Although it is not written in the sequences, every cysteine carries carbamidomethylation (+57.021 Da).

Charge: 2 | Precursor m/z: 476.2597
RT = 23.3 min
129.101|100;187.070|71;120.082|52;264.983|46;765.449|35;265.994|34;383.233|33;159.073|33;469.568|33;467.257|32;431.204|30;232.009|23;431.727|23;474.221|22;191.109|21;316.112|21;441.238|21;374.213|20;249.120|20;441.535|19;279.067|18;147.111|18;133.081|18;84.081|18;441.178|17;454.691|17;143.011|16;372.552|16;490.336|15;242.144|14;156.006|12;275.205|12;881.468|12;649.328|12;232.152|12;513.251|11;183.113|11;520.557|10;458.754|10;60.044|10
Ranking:
- ADEFTLKK (good)
Mods: none
Precursor error: -2.6 ppm
Share of listed intensity explained: 46%
Cleavages seen: 4 of 7
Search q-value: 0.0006
Annotated peaks: immonium K-NH3 84.081 | immonium F 120.082 | y1-H2O 129.101 | y1 147.111 | a2 159.073 | b2 187.070 | y2 275.205 | b3 316.112 | y6 2+ 383.233 | y7-H2O 2+ 431.727 | p-H2O 2+ 467.257 | y6 765.449

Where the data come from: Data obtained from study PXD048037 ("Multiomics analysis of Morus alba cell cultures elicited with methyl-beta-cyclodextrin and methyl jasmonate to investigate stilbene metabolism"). The sample was sourced from Morus alba. The sample: material: suspension culture cells; extract: total protein, phenol extraction, tryptic digest; time: 24 h. The proteins had been digested by trypsin. The spectra come from 6550 iFunnel Q-TOF LC/MS, and fragmentation was by CID.